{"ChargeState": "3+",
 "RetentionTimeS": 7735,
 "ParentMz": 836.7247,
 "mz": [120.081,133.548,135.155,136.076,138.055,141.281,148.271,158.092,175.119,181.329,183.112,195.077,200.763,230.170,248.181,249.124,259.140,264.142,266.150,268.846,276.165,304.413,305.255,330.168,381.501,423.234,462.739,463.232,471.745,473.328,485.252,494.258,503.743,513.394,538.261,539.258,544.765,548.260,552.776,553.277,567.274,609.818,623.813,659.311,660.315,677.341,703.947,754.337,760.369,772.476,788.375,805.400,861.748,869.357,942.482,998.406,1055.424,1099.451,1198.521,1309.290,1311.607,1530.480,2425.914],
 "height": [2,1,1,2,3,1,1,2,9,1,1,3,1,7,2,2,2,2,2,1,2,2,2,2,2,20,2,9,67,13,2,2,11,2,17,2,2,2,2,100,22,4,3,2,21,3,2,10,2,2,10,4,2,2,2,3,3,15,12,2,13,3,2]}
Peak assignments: {"y1": 175.119, "y2": 276.165, "y3": 423.234, "y4": 538.261, "y6": 754.337, "y7": 869.357, "y8": 998.406, "y9": 1099.451, "y10": 1198.521, "y11": 1311.607, "b4": 660.315, "b5": 788.375, "y1-NH3": 158.092, "y2-NH3": 259.140, "int. VTE": 330.168, "Imm-F": 120.081, "Imm-Y": 136.076, "cleaved tag": 230.170}
Candidate sequences:
- [TMT6plex]-NNSDQM[Oxidation]VYIVTEDTDDFTR (probable)
PTMs: a TMT 6/10/11-plex tag on the N-terminus and oxidation on M6 | Chemical formula: C102[13C]4H163N26[15N]O41S | Monoisotopic mass: 2507.1325 Da | Matched intensity: 33% | Backbone bonds with an ion: 12 of 18 | Source protein: Phospholipid scramblase 4 (PLSCR4, Q9NRQ2) | Position in protein: 147-165 | Species: Homo sapiens | Precursor neutral mass: 2507.152 Da

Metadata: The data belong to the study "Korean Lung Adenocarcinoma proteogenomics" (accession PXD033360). The specimen is from Homo sapiens. Conditions of this sample: material: lung tissue; clinical group: never-smoker lung adenocarcinoma without EGFR or ALK alteration; extract: tryptic peptides, high-pH reversed-phase fraction, global proteome; fraction: 9. The protease used was trypsin. Spectra from Q Exactive, fragmentation method HCD.